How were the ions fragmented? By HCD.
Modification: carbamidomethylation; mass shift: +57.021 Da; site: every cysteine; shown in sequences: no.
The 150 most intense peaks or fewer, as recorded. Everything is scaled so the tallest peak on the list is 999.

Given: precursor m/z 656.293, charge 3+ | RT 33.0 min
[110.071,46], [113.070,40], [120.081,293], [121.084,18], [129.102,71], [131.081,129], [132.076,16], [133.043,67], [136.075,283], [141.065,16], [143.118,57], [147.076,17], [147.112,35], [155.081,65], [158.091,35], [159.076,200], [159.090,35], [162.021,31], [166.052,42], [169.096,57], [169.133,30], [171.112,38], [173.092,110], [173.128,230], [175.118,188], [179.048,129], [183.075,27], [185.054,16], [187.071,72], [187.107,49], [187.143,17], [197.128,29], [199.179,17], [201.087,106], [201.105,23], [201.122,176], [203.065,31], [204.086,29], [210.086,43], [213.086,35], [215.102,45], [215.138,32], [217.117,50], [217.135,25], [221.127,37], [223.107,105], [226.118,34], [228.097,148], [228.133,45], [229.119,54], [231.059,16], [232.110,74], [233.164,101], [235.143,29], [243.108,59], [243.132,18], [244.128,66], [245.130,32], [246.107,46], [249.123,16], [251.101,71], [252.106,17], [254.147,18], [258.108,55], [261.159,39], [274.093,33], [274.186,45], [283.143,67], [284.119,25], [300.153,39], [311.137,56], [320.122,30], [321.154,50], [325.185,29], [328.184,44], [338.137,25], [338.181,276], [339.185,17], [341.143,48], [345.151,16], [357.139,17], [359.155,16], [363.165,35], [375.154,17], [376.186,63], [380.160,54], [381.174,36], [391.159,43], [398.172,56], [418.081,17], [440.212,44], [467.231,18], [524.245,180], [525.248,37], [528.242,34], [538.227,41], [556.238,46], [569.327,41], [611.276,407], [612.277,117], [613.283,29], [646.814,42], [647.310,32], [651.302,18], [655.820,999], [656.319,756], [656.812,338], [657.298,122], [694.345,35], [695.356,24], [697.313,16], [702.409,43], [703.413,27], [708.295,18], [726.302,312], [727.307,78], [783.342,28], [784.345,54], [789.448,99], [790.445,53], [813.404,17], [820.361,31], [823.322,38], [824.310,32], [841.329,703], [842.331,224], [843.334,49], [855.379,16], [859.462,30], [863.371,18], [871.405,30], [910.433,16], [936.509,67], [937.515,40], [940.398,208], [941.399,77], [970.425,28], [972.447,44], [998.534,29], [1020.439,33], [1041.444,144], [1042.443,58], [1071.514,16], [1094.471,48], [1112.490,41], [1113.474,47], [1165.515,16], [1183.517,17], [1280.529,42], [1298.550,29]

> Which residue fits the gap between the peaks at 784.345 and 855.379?
The interval measures 71.034 and matches alanine (A), residue mass 71.037.

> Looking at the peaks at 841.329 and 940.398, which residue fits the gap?
The gap equals 99.069 and corresponds to valine (V), which has a residue mass of 99.068.

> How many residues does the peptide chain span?
Length: 18 residues.

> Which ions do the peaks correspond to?
F immonium (120.081), F immonium 13C (121.084), a2 (131.081), Y immonium (136.075), b2-H2O (141.065), int. AT-H2O (155.081), y1-NH3 (158.091), b2 (159.076), int. AT (173.092), int. TV-CO (173.128), y1 (175.118), int. DS-H2O (185.054), int. DA (187.071), int. VD-CO (187.107), int. TV (201.122), int. DS (203.065), int. VD (215.102), int. SY-CO (223.107), int. AAT-H2O (226.118), b3-H2O (228.097), int. ID (229.119), int. DD (231.059), int. FI-CO (233.164), int. AAT (244.128), b3 (246.107), int. SY (251.101), int. SY 13C (252.106), int. DAA (258.108), int. FI (261.159), int. YF-CO (283.143), int. IDA (300.153), int. YF (311.137), y2-NH3 (321.154), y2 (338.181), y2 13C (339.185), int. DAAT (359.155), int. FID (376.186), int. SYF-H2O (380.160), b4-H2O (391.159), int. SYF (398.172), y4 (524.245), y4 13C (525.248), a5 (528.242), b5-H2O (538.227), b5 (556.238), y5 (611.276), y5 13C (612.277), y5 13C2 (613.283), y13-H2O++ (697.313), y6-H2O (708.295), y6 (726.302), y6 13C (727.307), b7 (784.345), y7-H2O (823.322), y7-NH3 (824.310), y7 (841.329), y7 13C (842.331), y7 13C2 (843.334), b8 (855.379), y8 (940.398), y8 13C (941.399), y9 (1041.444), y9 13C (1042.443), y10-H2O (1094.471), y10 (1112.490), y11-H2O (1165.515), y11 (1183.517), y12-H2O (1280.529), y12 (1298.550)

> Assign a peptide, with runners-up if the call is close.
{"ASSYFIDAATVDDSGEYR": "99%"}

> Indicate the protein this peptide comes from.
Low affinity immunoglobulin gamma Fc region receptor III-A (FCGR3A, P08637), residues 71 to 88.

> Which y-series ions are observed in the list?
y1, y2, y4, y5, y6, y7, y8, y9, y10, y11 and y12.